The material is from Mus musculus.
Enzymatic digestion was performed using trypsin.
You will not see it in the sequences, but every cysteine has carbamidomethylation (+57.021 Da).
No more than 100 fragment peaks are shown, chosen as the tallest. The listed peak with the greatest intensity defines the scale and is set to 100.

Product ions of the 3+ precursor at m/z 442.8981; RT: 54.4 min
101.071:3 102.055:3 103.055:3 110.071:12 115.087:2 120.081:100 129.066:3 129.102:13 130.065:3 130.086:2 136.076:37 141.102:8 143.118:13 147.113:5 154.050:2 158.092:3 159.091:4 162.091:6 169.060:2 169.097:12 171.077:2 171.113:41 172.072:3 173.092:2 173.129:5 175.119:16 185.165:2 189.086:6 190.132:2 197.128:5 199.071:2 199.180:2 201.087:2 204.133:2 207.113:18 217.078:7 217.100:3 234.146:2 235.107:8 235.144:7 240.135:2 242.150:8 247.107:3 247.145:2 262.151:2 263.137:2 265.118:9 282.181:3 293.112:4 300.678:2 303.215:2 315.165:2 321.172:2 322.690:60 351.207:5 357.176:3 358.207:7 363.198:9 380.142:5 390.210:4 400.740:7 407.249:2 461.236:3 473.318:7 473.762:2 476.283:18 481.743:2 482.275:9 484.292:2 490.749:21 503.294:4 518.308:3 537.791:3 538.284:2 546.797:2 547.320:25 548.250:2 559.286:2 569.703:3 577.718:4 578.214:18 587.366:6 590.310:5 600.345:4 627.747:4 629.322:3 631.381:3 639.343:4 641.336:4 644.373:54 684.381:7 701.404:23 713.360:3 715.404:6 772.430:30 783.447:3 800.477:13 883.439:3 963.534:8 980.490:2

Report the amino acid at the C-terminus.
Arginine, written R.

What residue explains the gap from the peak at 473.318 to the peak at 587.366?
The spacing of 114.048 matches asparagine (N), whose residue mass is 114.043.

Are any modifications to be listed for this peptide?
No, nothing to report.

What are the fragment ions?
immonium F 120.08, immonium Y 136.08, y6 701.40, a2 207.11, y1 175.12, y7 800.48, y8 2+ 482.28, y8 963.53, b2 235.11, y7 2+ 400.74, y6-NH3 684.38, y4 473.32, y5 587.37, y10 2+ 590.31, y6 2+ 351.21, immonium E 102.06, y7-NH3 783.45, y9-H2O 2+ 537.79, b2-H2O 217.10, y1-NH3 158.09, y2 303.22, y9 2+ 546.80, y9-NH3 2+ 538.28, y8-NH3 2+ 473.76

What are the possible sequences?
FSEYVNNGLKR [99%]
Looks chimeric with: LGAPALTSR, charge 2, m/z 443.26; its peaks: b2 171.11, b3 242.15, y2 262.15, y3 363.20, y4 476.28, y5 547.32, y6 644.37, y8 772.43